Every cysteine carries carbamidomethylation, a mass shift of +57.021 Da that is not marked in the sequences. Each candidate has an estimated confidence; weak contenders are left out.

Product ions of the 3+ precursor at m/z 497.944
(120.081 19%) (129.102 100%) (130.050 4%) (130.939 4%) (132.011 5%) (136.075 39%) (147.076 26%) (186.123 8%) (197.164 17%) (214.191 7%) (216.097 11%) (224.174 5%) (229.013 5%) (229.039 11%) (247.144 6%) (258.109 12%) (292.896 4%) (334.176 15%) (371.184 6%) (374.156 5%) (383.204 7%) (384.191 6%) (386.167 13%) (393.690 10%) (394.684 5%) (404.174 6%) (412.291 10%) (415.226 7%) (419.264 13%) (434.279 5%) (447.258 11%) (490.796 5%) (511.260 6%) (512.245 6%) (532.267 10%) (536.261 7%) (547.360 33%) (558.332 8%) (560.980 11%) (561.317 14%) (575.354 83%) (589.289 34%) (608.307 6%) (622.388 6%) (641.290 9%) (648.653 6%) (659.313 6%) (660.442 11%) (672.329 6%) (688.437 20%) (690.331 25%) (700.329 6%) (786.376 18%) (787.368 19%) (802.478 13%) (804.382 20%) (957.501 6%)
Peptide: KILGYINTGKQEGA
Match probability: 99%
PTMs: none | Molecular formula: C66H110N18O21 | Cleavages seen: 8 of 13 | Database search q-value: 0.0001 | Source protein: Aldehyde dehydrogenase, mitochondrial (ALDH2, P05091) | Protein positions: 369-382 | Organism: Homo sapiens | Precursor neutral mass: 1490.810 Da
What each peak is: 136.075 imm. Y | 147.076 y2+ | 186.123 int(GK) | 214.191 a2+ | 216.097 int(NT) | 224.174 b2-H2O+ | 258.109 y3-H2O+ | 334.176 int(LGY) | 386.167 y4-H2O+ | 393.690 y8-H2O++ | 404.174 y4+ | 412.291 b4+ | 415.226 int(TGKQ) | 447.258 int(ILGY) | 532.267 y5+ | 547.360 a5+ | 558.332 b5-NH3+ | 575.354 b5+ | 589.289 y6+ | 660.442 a6+ | 672.329 y7-H2O+ | 688.437 b6+ | 690.331 y7+ | 786.376 y8-H2O+ | 787.368 y8-NH3+ | 802.478 b7+ | 804.382 y8+

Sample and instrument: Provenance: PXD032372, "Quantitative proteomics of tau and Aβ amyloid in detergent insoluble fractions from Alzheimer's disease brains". The sample was sourced from Homo sapiens. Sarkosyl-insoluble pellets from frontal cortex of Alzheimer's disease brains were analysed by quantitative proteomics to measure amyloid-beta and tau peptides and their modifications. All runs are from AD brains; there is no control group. The sample: material: frontal cortex; clinical group: Alzheimer's disease. Enzyme used for proteolysis: Lys-N. Instrument: Orbitrap Eclipse, HCD.